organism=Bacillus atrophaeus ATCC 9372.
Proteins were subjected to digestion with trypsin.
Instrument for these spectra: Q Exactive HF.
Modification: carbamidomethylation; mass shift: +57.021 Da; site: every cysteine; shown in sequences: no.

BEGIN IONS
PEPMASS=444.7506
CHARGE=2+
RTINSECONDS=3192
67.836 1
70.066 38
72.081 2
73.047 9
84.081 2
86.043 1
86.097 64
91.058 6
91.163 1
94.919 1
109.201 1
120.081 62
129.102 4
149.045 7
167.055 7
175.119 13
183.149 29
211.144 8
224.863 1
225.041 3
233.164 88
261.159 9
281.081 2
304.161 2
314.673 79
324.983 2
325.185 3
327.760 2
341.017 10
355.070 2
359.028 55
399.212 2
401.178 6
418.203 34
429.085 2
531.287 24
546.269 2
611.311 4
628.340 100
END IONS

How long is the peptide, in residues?
7 residues.

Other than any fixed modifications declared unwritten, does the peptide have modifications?
No.

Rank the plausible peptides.
FIPINER
Conf.: 0.99
Other contenders: none in contention

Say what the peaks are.
70.066: P immonium | 86.097: L/I immonium | 120.081: F immonium | 175.119: y1 | 183.149: internal-IP-CO | 211.144: internal-IP | 233.164: a2 | 261.159: b2 | 304.161: y2 | 314.673: y5(2+) | 325.185: internal-PIN | 401.178: y3-NH3 | 418.203: y3 | 531.287: y4 | 611.311: y5-NH3 | 628.340: y5